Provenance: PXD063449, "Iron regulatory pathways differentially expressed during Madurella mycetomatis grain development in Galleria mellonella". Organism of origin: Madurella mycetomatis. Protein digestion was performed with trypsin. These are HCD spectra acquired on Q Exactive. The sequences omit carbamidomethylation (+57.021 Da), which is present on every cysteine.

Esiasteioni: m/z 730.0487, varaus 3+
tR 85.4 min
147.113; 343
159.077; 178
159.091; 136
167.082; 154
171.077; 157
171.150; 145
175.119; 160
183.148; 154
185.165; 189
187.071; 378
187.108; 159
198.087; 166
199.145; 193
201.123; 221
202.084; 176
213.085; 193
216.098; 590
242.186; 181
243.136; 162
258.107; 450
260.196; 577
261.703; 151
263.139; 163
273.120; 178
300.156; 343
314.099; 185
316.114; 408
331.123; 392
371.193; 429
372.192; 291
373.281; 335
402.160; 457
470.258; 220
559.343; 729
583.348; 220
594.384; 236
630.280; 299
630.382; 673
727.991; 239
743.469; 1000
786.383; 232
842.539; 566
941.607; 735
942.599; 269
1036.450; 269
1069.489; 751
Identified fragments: 147.11 = y1, 260.20 = y2, 373.28 = y3, 559.34 = y5, 630.38 = y6, 743.47 = y7, 842.54 = y8, 941.61 = y9, 216.10 = b2, 331.12 = b3, 402.16 = b4, 630.28 = b6, 242.19 = y2-H2O, 198.09 = b2-H2O, 314.10 = b3-NH3, 159.08 = internal GT, 171.15 = internal VV-CO, 187.07 = internal DA, 187.11 = internal SV, 199.15 = internal VV, 243.14 = internal EI, 258.11 = internal AGE, 300.16 = internal AEV, 316.11 = internal DAE, 371.19 = internal LAGE
Call: SQDAEVGDGTTSVVVLAGEILK
Chance of being right: 0.99
Alternatives: none
Modifications: none
Share of listed intensity explained: 68%
From protein: T-complex protein 1 subunit eta (MMYC01_205392, A0A175W079)
Protein positions: 89-110
Protein's organism: Madurella mycetomatis
Stretches of unproven order: S1-Q2, E5-V6, G7-V13, G18-E19